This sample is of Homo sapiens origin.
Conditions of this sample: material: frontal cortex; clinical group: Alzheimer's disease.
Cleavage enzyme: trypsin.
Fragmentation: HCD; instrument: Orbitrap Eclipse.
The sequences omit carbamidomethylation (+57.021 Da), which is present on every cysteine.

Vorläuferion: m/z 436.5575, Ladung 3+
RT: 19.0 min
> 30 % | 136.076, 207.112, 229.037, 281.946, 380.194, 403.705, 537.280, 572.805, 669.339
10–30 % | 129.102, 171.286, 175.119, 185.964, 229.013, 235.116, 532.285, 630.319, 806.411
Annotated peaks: 136.076 immonium Y, 175.119 y1, 207.112 a2, 403.705 y6++, 532.285 y4, 537.280 y9++, 572.805 y10++, 669.339 y5, 806.411 y6
Best hit: YAGPLHHQTQR (firm)
Modified residues: none
Theoretical neutral mass: 1306.6531 Da
Mass error: -1.8 ppm
Explained intensity: 64%
Bonds covered: 6 of 10
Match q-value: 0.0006
Organism: Homo sapiens
Measured neutral mass: 1306.651 Da
Order taken from the database: G3-L5, Q8-Q10